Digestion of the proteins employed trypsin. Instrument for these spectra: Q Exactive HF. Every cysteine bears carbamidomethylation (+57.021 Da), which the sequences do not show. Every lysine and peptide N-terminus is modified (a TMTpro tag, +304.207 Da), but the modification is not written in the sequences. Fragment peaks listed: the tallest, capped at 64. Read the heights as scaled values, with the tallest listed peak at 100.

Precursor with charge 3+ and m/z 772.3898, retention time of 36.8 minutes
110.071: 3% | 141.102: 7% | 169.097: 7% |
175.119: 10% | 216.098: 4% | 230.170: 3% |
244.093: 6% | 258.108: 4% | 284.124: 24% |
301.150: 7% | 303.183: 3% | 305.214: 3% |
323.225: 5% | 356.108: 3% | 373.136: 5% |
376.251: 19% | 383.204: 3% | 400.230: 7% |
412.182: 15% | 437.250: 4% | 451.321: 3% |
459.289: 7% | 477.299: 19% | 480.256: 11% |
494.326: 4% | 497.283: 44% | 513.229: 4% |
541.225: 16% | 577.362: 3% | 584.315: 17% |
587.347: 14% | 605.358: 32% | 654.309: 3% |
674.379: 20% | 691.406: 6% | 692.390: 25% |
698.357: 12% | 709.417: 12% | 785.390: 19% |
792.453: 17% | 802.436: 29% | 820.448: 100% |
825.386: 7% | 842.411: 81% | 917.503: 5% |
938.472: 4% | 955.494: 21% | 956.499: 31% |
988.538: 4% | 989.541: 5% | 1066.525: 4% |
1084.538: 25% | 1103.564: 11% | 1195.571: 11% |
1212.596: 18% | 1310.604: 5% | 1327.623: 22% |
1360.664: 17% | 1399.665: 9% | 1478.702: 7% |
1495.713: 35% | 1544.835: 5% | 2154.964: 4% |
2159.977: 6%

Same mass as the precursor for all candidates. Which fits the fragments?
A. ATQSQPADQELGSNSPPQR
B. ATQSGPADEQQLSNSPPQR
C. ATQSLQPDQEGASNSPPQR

A, i.e. ATQSQPADQELGSNSPPQR. Count the b and y ions that match: 21 for A, 12 for B and 11 for C.

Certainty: firm
Fragment assignments:
820.448  b5+
842.411  y8+
497.283  y4+
1495.713  y14+
605.358  b3+
802.436  b5-H2O+
692.390  b4+
1084.538  y10+
284.124  PAD internal
1327.623  y12+
955.494  y9+
674.379  b4-H2O+
785.390  y7+
376.251  b1+
477.299  b2+
1212.596  y11+
792.453  a5+
1360.664  b10+
584.315  y5+
541.225  PADQE internal
412.182  QPAD internal
587.347  b3-H2O+
698.357  y6+
480.256  y4-NH3+
1103.564  b8+
1195.571  y11-NH3+
175.119  y1+
400.230  y3+
825.386  y8-NH3+
459.289  b2-H2O+
141.102  PA-CO internal
169.097  PA internal
244.093  DQ internal
917.503  b6+
989.541  b7+ 13C
1310.604  y12-NH3+
373.136  DQE internal
258.108  QE internal
988.538  b7+
216.098  QS internal
1066.525  y10-H2O+
938.472  y9-NH3+
305.214  whole tag
654.309  PADQEL internal
383.204  y3-NH3+
577.362  a3+